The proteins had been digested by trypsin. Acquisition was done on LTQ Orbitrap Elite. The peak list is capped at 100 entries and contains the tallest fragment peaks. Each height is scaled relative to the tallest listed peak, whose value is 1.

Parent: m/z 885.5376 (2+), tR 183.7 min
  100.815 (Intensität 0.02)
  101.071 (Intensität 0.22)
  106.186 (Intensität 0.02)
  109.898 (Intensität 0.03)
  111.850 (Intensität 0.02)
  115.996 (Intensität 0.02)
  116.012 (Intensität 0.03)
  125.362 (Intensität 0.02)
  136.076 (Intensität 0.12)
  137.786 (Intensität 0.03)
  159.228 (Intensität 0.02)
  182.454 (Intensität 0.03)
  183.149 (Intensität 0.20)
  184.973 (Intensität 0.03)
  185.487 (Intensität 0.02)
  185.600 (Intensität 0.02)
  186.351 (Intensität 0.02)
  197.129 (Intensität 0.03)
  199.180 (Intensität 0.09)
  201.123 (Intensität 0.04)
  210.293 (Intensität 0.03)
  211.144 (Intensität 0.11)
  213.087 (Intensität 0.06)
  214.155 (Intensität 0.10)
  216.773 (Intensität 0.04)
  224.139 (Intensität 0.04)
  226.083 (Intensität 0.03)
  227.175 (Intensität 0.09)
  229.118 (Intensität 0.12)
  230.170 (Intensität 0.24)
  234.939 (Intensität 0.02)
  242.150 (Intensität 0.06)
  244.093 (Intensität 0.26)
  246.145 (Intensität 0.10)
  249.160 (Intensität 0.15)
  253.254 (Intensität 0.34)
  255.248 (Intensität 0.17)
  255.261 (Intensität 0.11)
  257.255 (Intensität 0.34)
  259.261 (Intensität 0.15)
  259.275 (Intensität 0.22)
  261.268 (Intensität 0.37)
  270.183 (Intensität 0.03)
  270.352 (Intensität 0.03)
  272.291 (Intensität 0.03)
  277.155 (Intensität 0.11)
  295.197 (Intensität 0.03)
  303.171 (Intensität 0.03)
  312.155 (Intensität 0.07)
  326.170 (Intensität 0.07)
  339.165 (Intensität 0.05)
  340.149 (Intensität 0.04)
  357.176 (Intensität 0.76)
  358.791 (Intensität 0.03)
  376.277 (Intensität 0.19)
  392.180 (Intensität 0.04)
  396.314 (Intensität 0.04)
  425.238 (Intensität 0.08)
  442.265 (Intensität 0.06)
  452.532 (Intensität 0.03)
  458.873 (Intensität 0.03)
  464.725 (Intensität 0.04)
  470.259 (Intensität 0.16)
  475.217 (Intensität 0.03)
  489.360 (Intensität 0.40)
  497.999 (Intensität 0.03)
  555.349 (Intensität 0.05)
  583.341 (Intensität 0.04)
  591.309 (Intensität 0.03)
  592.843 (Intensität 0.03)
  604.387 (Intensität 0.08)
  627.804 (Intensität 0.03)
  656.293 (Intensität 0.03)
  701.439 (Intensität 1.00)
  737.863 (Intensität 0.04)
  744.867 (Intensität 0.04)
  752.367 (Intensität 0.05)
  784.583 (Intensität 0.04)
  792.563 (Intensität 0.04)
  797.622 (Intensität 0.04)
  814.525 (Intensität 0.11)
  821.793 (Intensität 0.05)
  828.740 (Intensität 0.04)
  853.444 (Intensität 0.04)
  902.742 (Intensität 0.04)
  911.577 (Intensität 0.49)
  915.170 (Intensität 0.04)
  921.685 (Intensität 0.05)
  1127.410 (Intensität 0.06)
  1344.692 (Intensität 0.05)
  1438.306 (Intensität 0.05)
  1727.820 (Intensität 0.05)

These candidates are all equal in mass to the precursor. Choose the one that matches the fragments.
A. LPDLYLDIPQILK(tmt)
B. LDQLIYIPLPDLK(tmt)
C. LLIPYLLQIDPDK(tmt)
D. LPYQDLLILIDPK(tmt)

Choice B (LDQLIYIPLPDLK(tmt)). Matching the b and y ions to the spectrum gives 4 for A, 10 for B, 2 for C and 4 for D.

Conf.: confident, 99%
Peak identities: y1 (376.277), y2 (489.360), y3 (604.387), y4 (701.439), y5 (814.525), y6 (911.577), b2 (229.118), b3 (357.176), b4 (470.259), b5 (583.341), b3-H2O (339.165), b3-NH3 (340.149), a2 (201.123), a4 (442.265), a5 (555.349), int LPD (326.170), imm(Q) (101.071), imm(Y) (136.076), cleaved tag (230.170)